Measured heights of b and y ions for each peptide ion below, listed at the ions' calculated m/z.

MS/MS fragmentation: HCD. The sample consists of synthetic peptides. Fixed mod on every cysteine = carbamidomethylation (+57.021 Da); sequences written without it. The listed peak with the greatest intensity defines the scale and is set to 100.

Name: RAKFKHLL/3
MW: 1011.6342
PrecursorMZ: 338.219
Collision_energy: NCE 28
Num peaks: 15
132.102 45 y1
228.146 16 b2
245.186 10 y2
252.158 7 b4(2+)
316.206 12 b5(2+)
329.208 7 y5(2+)
356.240 25 b3
382.245 13 y3
384.735 100 b6(2+)
441.277 63 b7(2+)
503.309 17 b4
510.340 11 y4
631.404 67 b5
657.408 5 y5
768.463 3 b6

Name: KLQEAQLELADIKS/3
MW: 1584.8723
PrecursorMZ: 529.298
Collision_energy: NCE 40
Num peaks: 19
106.050 14 y1
234.145 100 y2
242.186 58 b2
250.147 6 b4(2+)
285.666 8 b5(2+)
347.229 56 y3
349.695 6 b6(2+)
370.245 31 b3
406.237 6 b7(2+)
462.256 28 y4
499.287 42 b4
533.293 50 y5
570.325 53 b5
646.377 33 y6
698.383 81 b6
775.420 17 y7
811.467 25 b7
888.504 8 y8
940.510 28 b8

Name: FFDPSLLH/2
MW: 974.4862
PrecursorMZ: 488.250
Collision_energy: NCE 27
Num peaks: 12
156.077 22 y1
269.161 18 y2
283.668 10 y5(2+)
295.144 33 b2
341.182 4 y6(2+)
382.245 5 y3
410.171 29 b3
414.716 1 y7(2+)
469.277 7 y4
566.330 100 y5
681.357 78 y6
828.425 17 y7

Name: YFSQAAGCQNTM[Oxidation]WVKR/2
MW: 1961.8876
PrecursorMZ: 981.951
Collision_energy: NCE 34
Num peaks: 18
175.119 95 y1
303.214 65 y2
311.139 100 b2
398.171 40 b3
402.282 23 y3
588.362 38 y4
597.267 20 b5
648.303 15 y10(2+)
683.821 18 y11(2+)
735.397 15 y5
836.445 20 y6
950.488 50 y7
1078.546 18 y8
1238.577 30 y9
1295.598 73 y10
1366.635 47 y11
1437.673 37 y12
1652.763 15 y14

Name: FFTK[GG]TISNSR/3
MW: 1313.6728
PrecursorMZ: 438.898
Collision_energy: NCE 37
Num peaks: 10
175.119 14 y1
262.151 10 y2
295.144 10 b2
376.194 15 y3
460.251 3 y7(2+)
463.226 100 y4
576.310 32 y5
677.358 52 y6
919.496 5 y7
1020.543 2 y8

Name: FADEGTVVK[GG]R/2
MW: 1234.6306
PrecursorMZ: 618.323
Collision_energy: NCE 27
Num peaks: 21
175.119 16 y1
219.113 37 b2
334.140 38 b3
387.235 4 y6(2+)
417.257 21 y2
451.756 4 y7(2+)
463.182 13 b4
509.270 20 y8(2+)
516.325 45 y3
520.204 5 b5
544.788 14 y9(2+)
615.394 40 y4
621.251 8 b6
716.441 35 y5
720.320 5 b7
773.463 100 y6
819.388 2 b8
902.505 37 y7
1017.532 84 y8
1061.526 2 b9
1088.569 16 y9

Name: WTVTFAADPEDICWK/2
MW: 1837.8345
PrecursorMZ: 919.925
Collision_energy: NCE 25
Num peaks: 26
147.113 5 y1
288.134 22 b2
333.192 8 y2
387.203 5 b3
488.250 14 b4
493.223 25 y3
606.307 11 y4
635.319 6 b5
676.303 4 y11(2+)
706.356 9 b6
721.334 6 y5
726.827 3 y12(2+)
776.361 4 y13(2+)
777.393 5 b7
850.376 1 y6
892.420 18 b8
947.429 100 y7
1062.456 47 y8
1133.493 61 y9
1204.530 63 y10
1233.542 2 b11
1346.626 2 b12
1351.599 37 y11
1452.646 37 y12
1551.715 13 y13
1652.762 3 y14

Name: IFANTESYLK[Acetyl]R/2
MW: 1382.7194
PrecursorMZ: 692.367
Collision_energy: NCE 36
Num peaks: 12
175.119 23 y1
261.160 45 b2
332.197 6 b3
345.224 11 y2
458.309 14 y3
621.372 18 y4
708.404 69 y5
837.446 42 y6
938.494 41 y7
1052.537 52 y8
1123.574 100 y9
1270.643 15 y10

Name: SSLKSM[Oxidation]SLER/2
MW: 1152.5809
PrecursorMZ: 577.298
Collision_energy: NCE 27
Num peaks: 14
175.071 9 b2
175.119 16 y1
288.155 3 b3
304.162 3 y2
416.250 6 b4
433.724 50 y7(2+)
490.266 56 y8(2+)
503.282 6 b5
504.278 12 y4
533.782 19 y9(2+)
650.318 3 b6
651.313 16 y5
738.345 100 y6
866.440 31 y7

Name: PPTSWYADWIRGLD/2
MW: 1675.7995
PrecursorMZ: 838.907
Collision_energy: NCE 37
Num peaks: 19
134.045 3 y1
195.113 18 b2
296.160 23 b3
383.193 20 b4
460.251 18 y4
569.272 8 b5
573.336 12 y5
687.336 6 b11(2+)
759.415 100 y6
790.381 7 y13(2+)
803.372 6 b7
874.442 32 y7
918.399 16 b8
945.479 75 y8
1108.542 84 y9
1294.621 34 y10
1381.654 52 y11
1482.701 31 y12
1579.754 24 y13

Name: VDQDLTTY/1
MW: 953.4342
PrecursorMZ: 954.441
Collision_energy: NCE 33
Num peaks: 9
182.081 5 y1
215.103 23 b2
283.129 17 y2
343.161 29 b3
384.177 3 y3
458.188 100 b4
571.272 20 b5
672.320 8 b6
773.368 4 b7

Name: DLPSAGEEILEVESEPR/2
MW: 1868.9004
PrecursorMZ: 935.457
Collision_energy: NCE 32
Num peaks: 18
175.119 13 y1
229.118 14 b2
272.172 82 y2
488.246 29 y4
617.289 38 y5
716.357 50 y6
799.347 8 b8
821.402 51 y15(2+)
845.400 55 y7
912.431 7 b9
958.484 100 y8
1071.568 59 y9
1200.611 58 y10
1329.653 21 y11
1386.675 94 y12
1457.712 28 y13
1544.744 34 y14
1641.797 17 y15

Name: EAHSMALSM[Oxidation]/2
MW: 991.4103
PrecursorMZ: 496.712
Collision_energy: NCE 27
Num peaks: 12
166.053 100 y1
201.087 2 b2
253.085 79 y2
338.146 7 b3
366.169 6 y3
425.178 7 b4
437.206 1 y4
556.218 11 b5
627.255 51 b6
740.340 47 b7
792.338 2 y7
827.372 23 b8

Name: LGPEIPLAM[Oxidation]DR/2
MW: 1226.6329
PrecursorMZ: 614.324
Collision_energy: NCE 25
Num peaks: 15
175.119 2 y1
359.681 1 y6(2+)
397.208 17 b4
416.223 2 y7(2+)
437.181 1 y3
508.218 2 y4
510.292 21 b5
529.271 42 y9(2+)
557.782 7 y10(2+)
621.302 2 y5
718.355 100 y6
831.439 9 y7
960.482 2 y8
1057.535 1 y9
1114.556 1 y10